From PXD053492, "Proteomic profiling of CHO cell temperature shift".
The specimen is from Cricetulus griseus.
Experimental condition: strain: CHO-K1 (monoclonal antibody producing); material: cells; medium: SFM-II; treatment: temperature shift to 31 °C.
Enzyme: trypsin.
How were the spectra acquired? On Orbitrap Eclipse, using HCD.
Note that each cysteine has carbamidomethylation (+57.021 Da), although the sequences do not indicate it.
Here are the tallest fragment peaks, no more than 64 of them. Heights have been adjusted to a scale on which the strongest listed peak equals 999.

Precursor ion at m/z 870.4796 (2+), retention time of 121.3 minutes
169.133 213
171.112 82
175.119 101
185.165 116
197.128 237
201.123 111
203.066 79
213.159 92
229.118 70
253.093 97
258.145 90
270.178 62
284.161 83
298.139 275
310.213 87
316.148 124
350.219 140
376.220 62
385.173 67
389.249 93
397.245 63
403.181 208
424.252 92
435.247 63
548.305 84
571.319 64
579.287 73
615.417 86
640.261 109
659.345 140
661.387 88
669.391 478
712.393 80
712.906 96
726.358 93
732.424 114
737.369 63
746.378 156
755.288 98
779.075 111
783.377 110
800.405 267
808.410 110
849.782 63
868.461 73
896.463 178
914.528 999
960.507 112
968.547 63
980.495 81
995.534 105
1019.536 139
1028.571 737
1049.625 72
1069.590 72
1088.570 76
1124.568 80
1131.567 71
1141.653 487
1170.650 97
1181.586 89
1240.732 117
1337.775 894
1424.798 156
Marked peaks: 169.13: int PV-CO | 175.12: y(1) | 197.13: int PV | 201.12: int SL | 203.07: b(2) | 229.12: int DL | 284.16: int SPV | 298.14: b(3)-H2O | 310.21: int PVL | 316.15: b(3) | 385.17: b(4)-H2O | 389.25: y(3) | 397.25: int LSPV | 403.18: b(4) | 424.25: int PVLN | 615.42: y(5) | 669.39: y(12)++ | 712.39: b(7) | 712.91: y(13)++ | 808.41: b(8)-H2O | 914.53: y(8) | 1028.57: y(9) | 1141.65: y(10) | 1240.73: y(11) | 1337.78: y(12) | 1424.80: y(13)
Peptide call: DSLSPVLNPSDLILTR
Assignment confidence: secure
Modified residues: none
Elemental formula: C76H130N20O26
Monoisotopic mass: 1738.9465 Da
Precursor error: -1.1 ppm
Bonds covered: 10 of 15
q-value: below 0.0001
Precursor neutral mass: 1738.945 Da
Apparently also in the isolation window: VIHDNFGIVEGLM[Oxidation]TTVHAITATQK (3+, m/z 871.12): 213.16: b(2) | 350.22: b(3) | 376.22: y(3) | 548.31: y(5) | 579.29: b(5) | 661.39: y(6) | 726.36: b(6) | 732.42: y(7) | 783.38: b(7) | 896.46: b(8) | 968.55: y(9) | 995.53: b(9) | 1069.59: y(10) | 1124.57: b(10) | 1170.65: y(11) | 1181.59: b(11)